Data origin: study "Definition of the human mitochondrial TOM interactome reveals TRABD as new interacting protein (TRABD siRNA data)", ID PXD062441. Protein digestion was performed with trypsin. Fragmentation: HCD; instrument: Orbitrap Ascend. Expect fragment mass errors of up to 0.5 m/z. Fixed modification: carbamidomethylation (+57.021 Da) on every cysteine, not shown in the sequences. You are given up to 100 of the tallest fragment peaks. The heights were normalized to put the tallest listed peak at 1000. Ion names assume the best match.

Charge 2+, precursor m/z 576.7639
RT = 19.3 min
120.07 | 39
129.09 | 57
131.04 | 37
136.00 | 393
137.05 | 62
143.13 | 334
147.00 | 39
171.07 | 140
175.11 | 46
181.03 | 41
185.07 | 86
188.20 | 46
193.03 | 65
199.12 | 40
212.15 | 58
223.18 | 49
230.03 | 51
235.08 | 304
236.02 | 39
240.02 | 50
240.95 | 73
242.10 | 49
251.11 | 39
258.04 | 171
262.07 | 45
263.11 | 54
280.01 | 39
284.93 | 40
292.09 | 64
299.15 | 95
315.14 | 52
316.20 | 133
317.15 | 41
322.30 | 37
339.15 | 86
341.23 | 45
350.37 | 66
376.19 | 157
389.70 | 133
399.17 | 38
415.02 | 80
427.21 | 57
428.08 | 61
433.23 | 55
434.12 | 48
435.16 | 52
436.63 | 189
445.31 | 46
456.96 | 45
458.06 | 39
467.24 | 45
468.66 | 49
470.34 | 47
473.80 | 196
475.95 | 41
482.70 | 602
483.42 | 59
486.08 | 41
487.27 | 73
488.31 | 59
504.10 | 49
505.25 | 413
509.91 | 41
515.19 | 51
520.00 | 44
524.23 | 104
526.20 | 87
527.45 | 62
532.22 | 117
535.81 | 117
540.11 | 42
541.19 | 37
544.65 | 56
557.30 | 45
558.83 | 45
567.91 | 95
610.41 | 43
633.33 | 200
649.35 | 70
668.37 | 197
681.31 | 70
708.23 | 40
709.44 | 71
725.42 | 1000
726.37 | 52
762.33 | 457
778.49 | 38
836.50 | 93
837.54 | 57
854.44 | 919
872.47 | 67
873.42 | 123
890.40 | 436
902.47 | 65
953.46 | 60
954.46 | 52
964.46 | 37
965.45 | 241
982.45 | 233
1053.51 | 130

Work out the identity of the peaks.
185.07 y1 +R(+10), 316.20 y2 +M, 445.31 y3 +E, 532.22 y4 +S, 633.33 y5 +T, 762.33 y6 +E, 890.40 y7 +Q, 1053.51 y8 +Y, 263.11 b2 +VY, 299.15 y2-NH3, 427.21 y3-H2O, 515.19 y4-NH3, 872.47 y7-H2O, 873.42 y7-NH3, 235.08 a2, 567.91 p-H2O²⁺, 136.00 imm Y

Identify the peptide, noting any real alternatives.
- VYQETSEMR(+10) [0.99]